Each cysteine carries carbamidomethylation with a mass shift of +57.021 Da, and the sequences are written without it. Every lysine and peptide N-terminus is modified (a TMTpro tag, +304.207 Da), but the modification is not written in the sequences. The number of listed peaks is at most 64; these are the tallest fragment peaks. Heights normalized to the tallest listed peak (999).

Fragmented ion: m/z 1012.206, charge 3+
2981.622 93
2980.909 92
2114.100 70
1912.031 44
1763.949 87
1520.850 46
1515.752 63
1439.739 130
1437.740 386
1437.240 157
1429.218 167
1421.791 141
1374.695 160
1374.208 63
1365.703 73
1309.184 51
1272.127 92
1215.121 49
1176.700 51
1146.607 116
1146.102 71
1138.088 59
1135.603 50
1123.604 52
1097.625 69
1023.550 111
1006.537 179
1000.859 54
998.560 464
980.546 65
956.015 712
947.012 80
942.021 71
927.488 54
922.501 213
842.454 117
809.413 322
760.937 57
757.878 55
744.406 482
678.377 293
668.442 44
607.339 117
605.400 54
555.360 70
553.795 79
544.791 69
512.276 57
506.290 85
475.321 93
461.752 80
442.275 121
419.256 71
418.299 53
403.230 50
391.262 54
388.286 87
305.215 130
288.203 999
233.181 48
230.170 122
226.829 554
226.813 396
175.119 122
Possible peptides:
#1 NSTAMLTTFNEVNMKPIMDLR: 99%
Molecular formula: C119[13C]14H222N30[15N]4O39S3
Calculated monoisotopic mass: 3033.5947 Da
Explained intensity: 51%
Bonds covered: 16 of 20
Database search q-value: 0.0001
Interpreted peaks:
2981.622 93 unassigned
2980.909 92 unassigned
2114.100 70 unassigned
1912.031 44 unassigned
1763.949 87 y12
1520.850 46 y10
1515.752 63 unassigned
1439.739 130 unassigned
1437.740 386 unassigned
1437.240 157 unassigned
1429.218 167 unassigned
1421.791 141 y9
1374.695 160 unassigned
1374.208 63 b19++
1365.703 73 b19-NH3++
1309.184 51 unassigned
1272.127 92 unassigned
1215.121 49 unassigned
1176.700 51 y7
1146.607 116 b15++ isotope
1146.102 71 b15++
1138.088 59 unassigned
1135.603 50 unassigned
1123.604 52 unassigned
1097.625 69 unassigned
1023.550 111 b7
1006.537 179 y14++
1000.859 54 unassigned
998.560 464 unassigned
980.546 65 unassigned
956.015 712 y13++
947.012 80 y13-H2O++
942.021 71 unassigned
927.488 54 unassigned
922.501 213 b6
842.454 117 unassigned
809.413 322 b5
760.937 57 y10++
757.878 55 unassigned
744.406 482 y6
678.377 293 b4
668.442 44 unassigned
607.339 117 b3
605.400 54 unassigned
555.360 70 unassigned
553.795 79 unassigned
544.791 69 unassigned
512.276 57 unassigned
506.290 85 b2
475.321 93 unassigned
461.752 80 unassigned
442.275 121 unassigned
419.256 71 b1
418.299 53 unassigned
403.230 50 y3
391.262 54 a1
388.286 87 unassigned
305.215 130 intact tag
288.203 999 y2
233.181 48 unassigned
230.170 122 unassigned
226.829 554 unassigned
226.813 396 unassigned
175.119 122 y1

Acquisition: Digestion: trypsin. Data were collected on Orbitrap Fusion Lumos.